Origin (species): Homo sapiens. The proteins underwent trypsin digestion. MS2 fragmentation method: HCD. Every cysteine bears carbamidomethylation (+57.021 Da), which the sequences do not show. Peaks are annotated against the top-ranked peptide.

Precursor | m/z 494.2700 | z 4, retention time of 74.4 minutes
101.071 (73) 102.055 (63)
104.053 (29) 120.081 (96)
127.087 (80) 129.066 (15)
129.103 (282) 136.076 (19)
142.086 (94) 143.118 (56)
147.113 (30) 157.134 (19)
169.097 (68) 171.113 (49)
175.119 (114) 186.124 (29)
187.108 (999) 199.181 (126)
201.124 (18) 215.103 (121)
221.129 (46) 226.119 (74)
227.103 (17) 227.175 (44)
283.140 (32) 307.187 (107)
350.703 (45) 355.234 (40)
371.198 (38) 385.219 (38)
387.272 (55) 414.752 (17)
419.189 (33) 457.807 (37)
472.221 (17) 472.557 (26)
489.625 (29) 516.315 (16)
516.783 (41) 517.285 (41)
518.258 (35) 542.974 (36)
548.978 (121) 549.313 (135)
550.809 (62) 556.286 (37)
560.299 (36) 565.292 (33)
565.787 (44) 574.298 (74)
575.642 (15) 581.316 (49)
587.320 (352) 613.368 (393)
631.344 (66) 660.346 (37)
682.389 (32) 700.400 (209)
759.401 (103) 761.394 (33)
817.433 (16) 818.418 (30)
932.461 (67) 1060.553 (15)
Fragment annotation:
175.119	y_1 +R
387.272	y_3 +VL
516.315	y_4 +E
613.368	y_5 +P
307.187	y_5++
700.400	y_6 +S
350.703	y_6++
414.752	y_7++ +K
550.809	y_10++ +TGN
548.978	y_14+++
587.320	y_15+++ +D
215.103	b_2 +DV
682.389	y_6-H2O
187.108	a_2
227.103	internal PE
385.219	internal DLR
101.071	imm Q
102.055	imm E
120.081	imm F
549.313	y_14+++ M+1
Candidates, best first:
1) DVDLRFQTGNKSPEVLR (confidence 90%)
Modifications: none | Precursor error: +9.0 ppm | Share of listed intensity explained: 59% | From protein: Chloride channel CLIC-like protein 1 (CLCC1, Q96S66) | Taxon: Homo sapiens